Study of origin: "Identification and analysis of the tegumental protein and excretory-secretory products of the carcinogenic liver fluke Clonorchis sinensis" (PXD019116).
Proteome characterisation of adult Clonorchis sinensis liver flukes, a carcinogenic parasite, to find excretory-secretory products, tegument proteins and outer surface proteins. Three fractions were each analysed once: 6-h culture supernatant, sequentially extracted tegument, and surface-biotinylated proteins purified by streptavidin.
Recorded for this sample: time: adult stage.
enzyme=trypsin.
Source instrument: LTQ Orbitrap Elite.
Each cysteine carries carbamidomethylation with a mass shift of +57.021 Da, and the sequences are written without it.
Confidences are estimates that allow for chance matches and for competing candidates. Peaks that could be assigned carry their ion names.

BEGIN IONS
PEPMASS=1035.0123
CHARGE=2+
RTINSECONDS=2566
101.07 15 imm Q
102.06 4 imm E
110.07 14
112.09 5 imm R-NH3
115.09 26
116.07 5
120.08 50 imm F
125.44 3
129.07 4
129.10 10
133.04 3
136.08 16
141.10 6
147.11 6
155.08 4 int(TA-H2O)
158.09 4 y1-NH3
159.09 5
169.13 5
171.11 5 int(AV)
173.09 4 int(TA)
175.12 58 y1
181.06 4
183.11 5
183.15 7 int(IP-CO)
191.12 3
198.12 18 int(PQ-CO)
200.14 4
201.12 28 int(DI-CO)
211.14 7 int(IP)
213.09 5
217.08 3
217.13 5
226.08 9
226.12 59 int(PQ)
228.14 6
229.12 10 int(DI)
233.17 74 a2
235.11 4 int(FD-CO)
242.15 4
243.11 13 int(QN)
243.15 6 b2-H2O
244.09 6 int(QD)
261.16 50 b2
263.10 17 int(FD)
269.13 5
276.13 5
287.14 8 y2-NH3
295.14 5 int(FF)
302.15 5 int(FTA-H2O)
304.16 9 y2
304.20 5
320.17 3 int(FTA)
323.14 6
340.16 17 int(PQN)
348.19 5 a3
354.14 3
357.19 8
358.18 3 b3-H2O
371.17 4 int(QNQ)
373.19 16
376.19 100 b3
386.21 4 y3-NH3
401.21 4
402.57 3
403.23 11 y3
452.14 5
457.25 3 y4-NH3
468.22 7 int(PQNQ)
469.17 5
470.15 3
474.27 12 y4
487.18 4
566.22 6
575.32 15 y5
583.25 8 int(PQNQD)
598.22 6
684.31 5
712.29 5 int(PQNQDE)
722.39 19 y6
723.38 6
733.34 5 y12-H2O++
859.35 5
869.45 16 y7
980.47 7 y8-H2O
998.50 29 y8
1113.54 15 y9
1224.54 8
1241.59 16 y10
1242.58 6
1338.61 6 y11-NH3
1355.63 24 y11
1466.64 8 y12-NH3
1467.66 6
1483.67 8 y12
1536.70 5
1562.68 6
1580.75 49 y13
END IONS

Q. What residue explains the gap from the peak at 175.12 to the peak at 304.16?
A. It works out to 129.04, which fits glutamate (E) (residue mass 129.04).

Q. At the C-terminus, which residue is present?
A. R = arginine.

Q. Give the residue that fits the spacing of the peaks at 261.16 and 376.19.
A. They sit 115.03 apart, and that matches aspartate (D) (residue mass 115.03).

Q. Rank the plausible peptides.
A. LFDIPQNQDEFFTAVER (0.99)

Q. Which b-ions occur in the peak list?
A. b2 and b3.